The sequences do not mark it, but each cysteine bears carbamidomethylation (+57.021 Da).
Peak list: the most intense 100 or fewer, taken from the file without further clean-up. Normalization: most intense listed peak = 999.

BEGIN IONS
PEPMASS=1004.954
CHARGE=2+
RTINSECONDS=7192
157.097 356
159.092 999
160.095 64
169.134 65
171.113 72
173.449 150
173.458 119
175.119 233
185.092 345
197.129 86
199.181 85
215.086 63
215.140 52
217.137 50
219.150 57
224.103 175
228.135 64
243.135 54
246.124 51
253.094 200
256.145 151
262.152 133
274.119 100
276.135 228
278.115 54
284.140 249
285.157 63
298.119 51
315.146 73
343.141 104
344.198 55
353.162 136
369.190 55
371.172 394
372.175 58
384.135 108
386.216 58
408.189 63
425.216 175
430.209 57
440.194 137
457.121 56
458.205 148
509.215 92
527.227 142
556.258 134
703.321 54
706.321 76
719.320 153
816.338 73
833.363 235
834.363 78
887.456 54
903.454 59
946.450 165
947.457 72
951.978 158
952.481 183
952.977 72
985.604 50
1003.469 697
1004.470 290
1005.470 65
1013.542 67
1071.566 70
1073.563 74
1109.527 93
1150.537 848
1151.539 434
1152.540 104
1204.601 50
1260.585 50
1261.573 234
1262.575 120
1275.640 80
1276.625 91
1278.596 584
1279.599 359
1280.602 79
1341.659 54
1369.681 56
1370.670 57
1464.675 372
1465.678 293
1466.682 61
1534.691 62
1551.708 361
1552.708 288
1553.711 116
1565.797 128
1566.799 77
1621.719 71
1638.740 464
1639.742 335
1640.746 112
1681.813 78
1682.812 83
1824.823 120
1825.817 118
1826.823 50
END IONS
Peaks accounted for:
- 159.092: immonium W
- 1150.537: y9
- 1278.596: y10
- 1638.740: y13
- 1151.539: y9 13C
- 371.172: b3
- 1464.675: y11
- 1551.708: y12
- 1279.599: y10 13C
- 157.097: a2
- 185.092: b2
- 1639.742: y13 13C
- 1465.678: y11 13C
- 1552.708: y12 13C
- 284.140: int(PW)
- 833.363: y6
- 1261.573: y10-NH3
- 175.119: y1
- 276.135: int(QF)
- 425.216: y3
- 946.450: y7
- 719.320: y5
- 256.145: int(PW-CO)
- 458.205: b4
- 527.227: b5-H2O
- 440.194: b4-H2O
- 353.162: b3-H2O
- 556.258: y4
- 262.152: y2
- 1262.575: y10-NH3 13C
- 1824.823: y14
- 1825.817: y14 13C
- 1553.711: y12 13C2
- 1640.746: y13 13C2
- 1152.540: y9 13C2
- 274.119: int(WS)
- 1280.602: y10 13C2
- 834.363: y6 13C
- 816.338: y6-NH3
- 315.146: int(WQ)
- 947.457: y7 13C
- 171.113: int(GL)
- 1621.719: y13-NH3
- 228.135: int(LN)
- 160.095: immonium W 13C
- 285.157: int(GLN)
- 408.189: y3-NH3
- 1534.691: y12-NH3
- 1466.682: y11 13C2
- 372.175: b3 13C
- 430.209: a4
- 278.115: int(NY)
- 246.124: int(WS-CO)
- 1826.823: y14 13C2
- 1260.585: y10-H2O
Proposed peptide: SPWSSWQFGLNYMYSR (prob. 0.99)
Intensity explained: 71%
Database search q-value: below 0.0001
Observed mass: 2007.893 Da

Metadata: Source species: Fusobacterium nucleatum subsp. nucleatum ATCC 23726. Sample conditions: strain: ATCC 23726; material: cells; genome: NZ_CP028109.1. Proteins were cut into peptides with trypsin. The instrument in this experiment was Orbitrap Fusion; ions were fragmented by HCD.